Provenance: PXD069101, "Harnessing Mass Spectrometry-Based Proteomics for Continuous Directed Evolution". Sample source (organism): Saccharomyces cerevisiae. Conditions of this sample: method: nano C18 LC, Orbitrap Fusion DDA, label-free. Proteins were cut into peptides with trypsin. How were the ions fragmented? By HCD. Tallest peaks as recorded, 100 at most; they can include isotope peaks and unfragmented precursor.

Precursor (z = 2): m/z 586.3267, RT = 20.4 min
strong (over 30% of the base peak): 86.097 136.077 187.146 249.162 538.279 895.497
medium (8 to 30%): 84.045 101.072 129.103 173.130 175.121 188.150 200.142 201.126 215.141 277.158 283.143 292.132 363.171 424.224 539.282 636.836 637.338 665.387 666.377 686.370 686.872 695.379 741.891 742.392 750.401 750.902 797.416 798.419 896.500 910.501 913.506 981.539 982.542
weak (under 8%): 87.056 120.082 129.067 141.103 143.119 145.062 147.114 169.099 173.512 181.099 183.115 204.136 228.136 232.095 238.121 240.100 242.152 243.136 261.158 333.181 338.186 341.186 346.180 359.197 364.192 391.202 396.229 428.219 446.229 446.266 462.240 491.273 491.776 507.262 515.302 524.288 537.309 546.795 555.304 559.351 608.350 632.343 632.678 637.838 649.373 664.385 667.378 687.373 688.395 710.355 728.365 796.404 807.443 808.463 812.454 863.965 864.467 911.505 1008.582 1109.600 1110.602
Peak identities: 86.097 -> imm. L/I; 87.056 -> imm. N; 129.103 -> y1-H2O; 136.077 -> imm. Y; 147.114 -> y1; 249.162 -> a2; 261.158 -> y2; 277.158 -> b2; 346.180 -> b3-H2O; 359.197 -> int. SLSA; 364.192 -> b3; 391.202 -> int. IYN; 424.224 -> y3; 462.240 -> int. AIYN; 537.309 -> y4; 608.350 -> y5; 695.379 -> y6; 808.463 -> y7; 895.497 -> y8; 896.500 -> y8 iso1; 1008.582 -> y9
Best candidate: YLSLSAIYNK (near certain, 99%)
Modified residues: none
Molecular formula: C55H86N12O16
Calculated mass: 1170.6285 Da
Precursor error: +8.8 ppm
Protein: Clustered mitochondria protein 1 (CLU1, Q03690)
Residues: 1023-1032
Taxon: Saccharomyces cerevisiae
Observed mass: 1170.639 Da
Order taken from the database: none